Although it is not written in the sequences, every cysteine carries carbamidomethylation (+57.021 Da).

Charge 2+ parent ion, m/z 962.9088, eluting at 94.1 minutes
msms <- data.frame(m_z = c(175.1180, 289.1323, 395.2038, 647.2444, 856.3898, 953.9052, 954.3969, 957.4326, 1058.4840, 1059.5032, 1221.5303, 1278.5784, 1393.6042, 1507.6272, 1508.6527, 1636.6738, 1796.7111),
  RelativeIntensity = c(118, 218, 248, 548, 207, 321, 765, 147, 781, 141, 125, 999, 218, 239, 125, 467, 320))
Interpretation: KCENDGYTTSTSWGYR
Est. probability: 0.99
Modifications: only the fixed ones; Chemical formula: C81H117N23O30S; Monoisotopic mass: 1923.8057 Da; Matched intensity: 96%; Bond coverage: 11 of 15; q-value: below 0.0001; From protein: Adhesin (PP_0765, Q88PT3); Residues: 526-541; Neutral mass: 1923.803 Da
Fragment matches: {"1278.5784": "y11", "1058.4840": "y9", "954.3969": "precursor-17(2+)", "647.2444": "b5", "1636.6738": "y14", "953.9052": "precursor-18(2+)", "1796.7111": "y15", "395.2038": "y3", "1507.6272": "y13", "289.1323": "b2", "1393.6042": "y12", "856.3898": "y7", "957.4326": "y8", "1221.5303": "y10", "175.1180": "y1"}

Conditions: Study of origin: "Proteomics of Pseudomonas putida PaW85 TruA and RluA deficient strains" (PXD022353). The sample derives from Pseudomonas putida KT2440. Experimental condition: strain: PaW85 (KT2440 isogenic); material: whole cells; genotype: wild type; medium: M9 glucose + casamino acids; time: mid-log phase. Proteins were digested with trypsin. Spectra from LTQ Orbitrap XL.